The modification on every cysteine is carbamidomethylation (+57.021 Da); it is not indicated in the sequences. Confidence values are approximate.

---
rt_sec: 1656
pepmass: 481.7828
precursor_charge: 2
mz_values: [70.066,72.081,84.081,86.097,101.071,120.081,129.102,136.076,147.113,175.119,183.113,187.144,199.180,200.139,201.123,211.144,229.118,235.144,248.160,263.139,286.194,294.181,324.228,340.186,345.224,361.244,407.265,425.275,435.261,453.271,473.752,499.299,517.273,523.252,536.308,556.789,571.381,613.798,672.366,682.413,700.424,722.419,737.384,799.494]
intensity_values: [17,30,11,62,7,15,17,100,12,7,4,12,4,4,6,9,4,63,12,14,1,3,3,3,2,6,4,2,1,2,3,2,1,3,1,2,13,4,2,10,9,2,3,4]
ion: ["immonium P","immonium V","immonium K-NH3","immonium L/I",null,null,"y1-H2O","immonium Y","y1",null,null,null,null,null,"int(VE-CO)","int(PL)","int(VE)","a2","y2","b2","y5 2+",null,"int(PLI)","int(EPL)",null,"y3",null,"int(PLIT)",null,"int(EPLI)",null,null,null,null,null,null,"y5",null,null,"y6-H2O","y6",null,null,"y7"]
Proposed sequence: YVEPLITK, very high
Matched intensity: 83%; Cleavages seen: 6 of 7; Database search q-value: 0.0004; Stretches of unproven order: P4-L5

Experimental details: Proteolysis was carried out with trypsin. Analysis was carried out on Q Exactive HF.